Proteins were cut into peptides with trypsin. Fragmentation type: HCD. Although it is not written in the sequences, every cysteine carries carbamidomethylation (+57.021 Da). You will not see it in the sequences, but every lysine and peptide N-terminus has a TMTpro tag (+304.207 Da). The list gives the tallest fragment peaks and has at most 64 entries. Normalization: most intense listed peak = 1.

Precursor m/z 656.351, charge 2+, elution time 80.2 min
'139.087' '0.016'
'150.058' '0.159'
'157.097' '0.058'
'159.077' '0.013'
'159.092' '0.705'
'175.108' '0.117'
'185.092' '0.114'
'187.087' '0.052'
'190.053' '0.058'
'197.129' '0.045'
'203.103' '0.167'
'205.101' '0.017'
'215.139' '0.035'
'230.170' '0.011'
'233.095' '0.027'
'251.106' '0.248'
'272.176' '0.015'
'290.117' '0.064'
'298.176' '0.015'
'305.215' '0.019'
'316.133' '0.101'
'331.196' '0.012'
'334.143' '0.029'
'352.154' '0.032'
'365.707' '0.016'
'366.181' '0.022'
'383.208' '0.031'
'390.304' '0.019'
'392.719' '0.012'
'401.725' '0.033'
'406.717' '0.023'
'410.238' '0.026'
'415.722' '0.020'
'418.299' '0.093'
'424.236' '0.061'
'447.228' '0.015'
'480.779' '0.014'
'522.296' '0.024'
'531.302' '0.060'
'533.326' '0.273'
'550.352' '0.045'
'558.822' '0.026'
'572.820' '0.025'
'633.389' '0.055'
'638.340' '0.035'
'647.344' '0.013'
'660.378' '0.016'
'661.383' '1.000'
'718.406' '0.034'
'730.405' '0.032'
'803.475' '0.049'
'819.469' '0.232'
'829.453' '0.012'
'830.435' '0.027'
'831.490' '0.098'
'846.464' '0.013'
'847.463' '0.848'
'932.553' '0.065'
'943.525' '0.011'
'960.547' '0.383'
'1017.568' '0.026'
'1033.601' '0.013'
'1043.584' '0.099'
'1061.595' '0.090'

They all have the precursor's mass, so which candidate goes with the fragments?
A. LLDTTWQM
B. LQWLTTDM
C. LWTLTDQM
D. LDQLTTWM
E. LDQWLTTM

E, namely LDQWLTTM.

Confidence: 99%
Peak labels: 150.058 is y1, 251.106 is y2, 352.154 is y3, 418.299 is b1, 533.326 is b2, 661.383 is b3, 847.463 is b4, 960.547 is b5, 1061.595 is b6, 233.095 is y2-H2O, 334.143 is y3-H2O, 447.228 is y4-H2O, 829.453 is b4-H2O, 830.435 is b4-NH3, 943.525 is b5-NH3, 1043.584 is b6-H2O, 390.304 is a1, 633.389 is a3, 819.469 is a4, 932.553 is a5, 1033.601 is a6, 647.344 is precursor-H2O++, 175.108 is TT-CO internal, 185.092 is TT-H2O internal, 197.129 is LT-H2O internal, 203.103 is TT internal, 215.139 is LT internal, 159.092 is immonium W, 305.215 is tag ion